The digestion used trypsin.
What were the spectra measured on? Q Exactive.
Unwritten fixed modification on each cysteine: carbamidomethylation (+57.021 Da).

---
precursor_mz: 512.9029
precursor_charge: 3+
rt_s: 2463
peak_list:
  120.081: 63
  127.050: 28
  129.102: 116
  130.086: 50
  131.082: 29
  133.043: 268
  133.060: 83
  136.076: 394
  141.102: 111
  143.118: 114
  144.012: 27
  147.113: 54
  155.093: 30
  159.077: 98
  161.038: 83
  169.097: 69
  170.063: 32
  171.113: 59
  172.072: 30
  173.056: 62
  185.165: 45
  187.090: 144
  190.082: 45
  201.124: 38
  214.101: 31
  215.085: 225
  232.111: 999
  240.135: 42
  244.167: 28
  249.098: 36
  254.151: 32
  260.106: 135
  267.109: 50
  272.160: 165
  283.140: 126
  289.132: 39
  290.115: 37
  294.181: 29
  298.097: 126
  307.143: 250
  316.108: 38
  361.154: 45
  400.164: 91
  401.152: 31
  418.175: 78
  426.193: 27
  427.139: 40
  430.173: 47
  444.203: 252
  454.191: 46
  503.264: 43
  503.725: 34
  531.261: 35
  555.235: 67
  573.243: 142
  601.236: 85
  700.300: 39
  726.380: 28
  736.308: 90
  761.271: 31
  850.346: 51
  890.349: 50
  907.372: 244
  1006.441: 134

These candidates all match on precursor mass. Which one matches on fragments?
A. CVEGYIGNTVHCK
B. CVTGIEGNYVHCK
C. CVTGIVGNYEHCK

Choice C, CVTGIVGNYEHCK. Series b and y, matched ions: 4 for A, 9 for B and 14 for C.

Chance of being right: 0.99
Fragment matches: 147.113 [y(1) +K]; 307.143 [y(2) +C]; 444.203 [y(3) +H]; 573.243 [y(4) +E]; 736.308 [y(5) +Y]; 850.346 [y(6) +N]; 907.372 [y(7) +G]; 454.191 [y(7)(2+)]; 1006.441 [y(8) +V]; 503.725 [y(8)(2+)]; 260.106 [b(2) +CV]; 361.154 [b(3) +T]; 418.175 [b(4) +G]; 531.261 [b(5) +I]; 129.102 [y(1)-H2O]; 130.086 [y(1)-NH3]; 289.132 [y(2)-H2O]; 290.115 [y(2)-NH3]; 426.193 [y(3)-H2O]; 555.235 [y(4)-H2O]; 890.349 [y(7)-NH3]; 400.164 [b(4)-H2O]; 133.043 [a(1)]; 232.111 [a(2)]; 503.264 [a(5)]; 131.082 [TG-CO internal]; 143.118 [GI-CO internal]; 159.077 [TG internal]; 171.113 [GI internal]; 172.072 [GN internal]; 201.124 [VT internal]; 249.098 [EH-H2O internal]; 254.151 [TGI-H2O internal]; 267.109 [EH internal]; 272.160 [TGI internal]; 298.097 [HC internal]; 427.139 [EHC internal]; 430.173 [YEH internal]; 136.076 [immonium Y]